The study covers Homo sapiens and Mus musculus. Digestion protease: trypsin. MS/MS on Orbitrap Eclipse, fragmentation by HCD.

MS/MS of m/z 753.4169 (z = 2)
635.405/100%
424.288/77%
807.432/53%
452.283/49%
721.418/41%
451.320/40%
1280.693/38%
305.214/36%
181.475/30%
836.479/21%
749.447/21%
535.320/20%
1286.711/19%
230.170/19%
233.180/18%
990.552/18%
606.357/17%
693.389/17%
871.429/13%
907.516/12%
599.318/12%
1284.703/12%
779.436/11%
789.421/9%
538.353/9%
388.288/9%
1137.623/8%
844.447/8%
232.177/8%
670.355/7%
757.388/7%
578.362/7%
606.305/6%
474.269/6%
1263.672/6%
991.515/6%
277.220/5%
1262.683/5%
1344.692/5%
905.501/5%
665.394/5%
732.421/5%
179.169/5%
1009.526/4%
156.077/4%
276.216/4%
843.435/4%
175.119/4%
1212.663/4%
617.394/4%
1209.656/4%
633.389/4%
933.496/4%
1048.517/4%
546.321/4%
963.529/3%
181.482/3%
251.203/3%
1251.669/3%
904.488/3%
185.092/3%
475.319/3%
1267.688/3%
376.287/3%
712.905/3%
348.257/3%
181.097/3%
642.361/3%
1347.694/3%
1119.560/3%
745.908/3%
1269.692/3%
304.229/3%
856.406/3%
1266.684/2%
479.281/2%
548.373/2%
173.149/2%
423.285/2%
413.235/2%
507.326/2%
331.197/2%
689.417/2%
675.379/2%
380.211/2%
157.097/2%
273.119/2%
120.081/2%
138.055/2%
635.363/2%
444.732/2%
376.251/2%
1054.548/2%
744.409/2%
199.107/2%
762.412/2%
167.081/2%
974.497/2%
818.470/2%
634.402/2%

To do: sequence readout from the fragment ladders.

With m/z 753.4169 and charge 2+, the precursor has a neutral mass of 1504.819 Da.

In the y series, reading runs from the C-terminus and begins at water plus a proton (19.018):
y1 451.320: +432.302 = K(+304.21)
y2 538.353: +87.033 = S
y3 635.405: +97.052 = P
y4 749.447: +114.042 = N
y5 836.479: +87.032 = S
y6 907.516: +71.037 = A
y7 1054.548: +147.032 = M(+15.99)
Last y ion to whole peptide (MH+): 451.28 = F with the terminal +304.21

b ions, from the N-terminus, starting at a proton (1.007):
b1 452.283: +451.276 = F with the terminal +304.21
b2 599.318: +147.035 = M(+15.99)
b3 670.355: +71.037 = A
b4 757.388: +87.033 = S
b5 871.429: +114.041 = N
Subtracting water and the last b ion from MH+: 616.39 = unidentified residues

The sequence assigned to this spectrum is [TMTpro]-FM[Oxidation]ASNPSK[TMTpro], and its computed mass is 1504.820 Da.

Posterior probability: 99%
Labelled peaks: 635.405 y3, 424.288 a1, 807.432 b5-CH4SO, 452.283 b1, 721.418 p-CH4SO^2, 451.320 y1, 305.214 tag ion, 836.479 y5, 749.447 y4, 535.320 b2-CH4SO, 990.552 y7-CH4SO, 606.357 b3-CH4SO, 693.389 b4-CH4SO, 871.429 b5, 907.516 y6, 599.318 b2, 538.353 y2, 670.355 b3, 757.388 b4, 991.515 b7-CH4SO, 732.421 y4-NH3, 843.435 a5, 617.394 y3-H2O, 904.488 b6-CH4SO, 642.361 a3, 273.119 int. ASN, 120.081 Imm-F, 1054.548 y7, 744.409 p-H2O^2, 818.470 y5-H2O